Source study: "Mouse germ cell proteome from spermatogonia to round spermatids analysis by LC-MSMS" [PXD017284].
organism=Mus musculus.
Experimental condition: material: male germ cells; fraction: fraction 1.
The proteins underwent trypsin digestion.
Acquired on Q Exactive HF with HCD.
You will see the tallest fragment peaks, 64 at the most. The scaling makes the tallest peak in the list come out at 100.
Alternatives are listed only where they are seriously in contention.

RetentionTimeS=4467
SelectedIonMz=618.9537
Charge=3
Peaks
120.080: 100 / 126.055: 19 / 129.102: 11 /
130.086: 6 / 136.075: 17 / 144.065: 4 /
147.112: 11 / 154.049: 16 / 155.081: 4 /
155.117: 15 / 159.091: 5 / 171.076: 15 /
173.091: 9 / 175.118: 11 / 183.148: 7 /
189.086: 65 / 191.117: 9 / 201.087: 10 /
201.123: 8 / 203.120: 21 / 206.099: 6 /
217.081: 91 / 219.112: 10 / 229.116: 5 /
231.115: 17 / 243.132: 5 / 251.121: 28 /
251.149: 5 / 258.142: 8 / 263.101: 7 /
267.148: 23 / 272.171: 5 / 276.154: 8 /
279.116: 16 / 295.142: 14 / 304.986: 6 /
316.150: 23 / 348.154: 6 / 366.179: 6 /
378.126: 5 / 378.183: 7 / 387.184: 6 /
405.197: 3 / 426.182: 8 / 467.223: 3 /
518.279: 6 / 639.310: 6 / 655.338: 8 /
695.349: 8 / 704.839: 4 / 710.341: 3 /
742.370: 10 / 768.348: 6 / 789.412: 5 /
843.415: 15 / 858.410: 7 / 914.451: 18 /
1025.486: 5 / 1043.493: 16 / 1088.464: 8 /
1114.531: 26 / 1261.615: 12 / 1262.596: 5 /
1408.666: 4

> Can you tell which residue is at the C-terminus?
K, that is, lysine.

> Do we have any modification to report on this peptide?
No, none to report.

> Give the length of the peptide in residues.
16 residues long.

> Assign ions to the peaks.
[(147.11, "y1"), (276.15, "y2"), (405.20, "y3"), (518.28, "y4"), (655.34, "y5"), (742.37, "y6"), (843.42, "y7"), (914.45, "y8"), (1043.49, "y9"), (1114.53, "y10"), (1408.67, "y12"), (704.84, "y12²⁺"), (217.08, "b2"), (316.15, "b3"), (129.10, "y1-H2O"), (130.09, "y1-NH3"), (258.14, "y2-H2O"), (387.18, "y3-H2O"), (1025.49, "y9-H2O"), (189.09, "a2"), (155.08, "internal AT-H2O"), (173.09, "internal AT"), (191.12, "internal FA-CO"), (201.09, "internal AE"), (201.12, "internal EV-CO"), (203.12, "internal VM-CO"), (219.11, "internal FA"), (229.12, "internal EV"), (231.12, "internal VM"), (243.13, "internal LE"), (251.12, "internal MF-CO"), (251.15, "internal HL"), (267.15, "internal FF-CO"), (279.12, "internal MF"), (295.14, "internal FF"), (348.15, "internal FAE"), (366.18, "internal FFA"), (378.18, "internal VMF"), (426.18, "internal MFF"), (467.22, "internal SHLE"), (120.08, "immonium F")]

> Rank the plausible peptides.
SEVMFFAEATSHLEEK (0.99)